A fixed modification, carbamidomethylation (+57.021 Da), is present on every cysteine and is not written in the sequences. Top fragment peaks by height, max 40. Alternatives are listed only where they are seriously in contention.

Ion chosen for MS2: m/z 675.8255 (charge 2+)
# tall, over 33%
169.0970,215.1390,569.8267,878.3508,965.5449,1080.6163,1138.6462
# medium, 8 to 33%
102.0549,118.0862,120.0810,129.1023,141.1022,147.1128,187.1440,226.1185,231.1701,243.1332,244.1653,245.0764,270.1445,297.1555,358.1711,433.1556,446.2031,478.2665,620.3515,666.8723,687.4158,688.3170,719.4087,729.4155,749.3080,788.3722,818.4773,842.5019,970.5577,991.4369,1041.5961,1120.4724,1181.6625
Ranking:
* ELPQGYTSDELV [0.90]
Modifications: none | Calculated monoisotopic mass: 1349.6351 Da | Precursor error: +1.0 ppm | Share of listed intensity explained: 17% | Bond coverage: 4 of 11 | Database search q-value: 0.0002 | Residues the ladder does not order: E1-L2, P3-D9
Ion assignments:
a1+ 102.0549
y1+ 118.0862
a2+ 215.1390
y2+ 231.1701
b2+ 243.1332
b9+ 991.4369
b10+ 1120.4724

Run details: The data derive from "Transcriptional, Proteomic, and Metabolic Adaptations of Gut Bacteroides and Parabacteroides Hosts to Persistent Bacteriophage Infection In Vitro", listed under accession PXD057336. Digestion protease: trypsin. Instrument used: Orbitrap Exploris 480. Fragmentation used: HCD.